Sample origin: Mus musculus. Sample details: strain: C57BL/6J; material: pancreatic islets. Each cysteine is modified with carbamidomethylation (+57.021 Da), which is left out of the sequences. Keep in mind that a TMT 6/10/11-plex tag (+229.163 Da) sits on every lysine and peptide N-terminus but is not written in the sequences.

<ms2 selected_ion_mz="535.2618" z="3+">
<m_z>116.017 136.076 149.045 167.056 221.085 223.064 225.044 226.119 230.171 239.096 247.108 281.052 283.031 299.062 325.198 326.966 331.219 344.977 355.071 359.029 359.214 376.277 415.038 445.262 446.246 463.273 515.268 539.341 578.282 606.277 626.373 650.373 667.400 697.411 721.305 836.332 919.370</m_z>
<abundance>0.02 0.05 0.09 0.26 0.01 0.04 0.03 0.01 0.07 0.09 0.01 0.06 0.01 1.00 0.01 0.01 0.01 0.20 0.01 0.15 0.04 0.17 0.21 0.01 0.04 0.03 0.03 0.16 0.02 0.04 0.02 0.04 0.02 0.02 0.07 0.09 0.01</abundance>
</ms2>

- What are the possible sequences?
  1. ESCN(+0.98)DTQYK - 0.99

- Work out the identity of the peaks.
  y1+ at 376.277; y2+ at 539.341; y3+ at 667.400; b1+ at 359.214; b2+ at 446.246; b3+ at 606.277; b4+ at 721.305; b5+ at 836.332; y3-NH3+ at 650.373; b6-H2O+ at 919.370; a1+ at 331.219; a3+ at 578.282; immonium Y at 136.076; intact tag at 230.171

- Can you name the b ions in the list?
  b1, b2, b3, b4 and b5.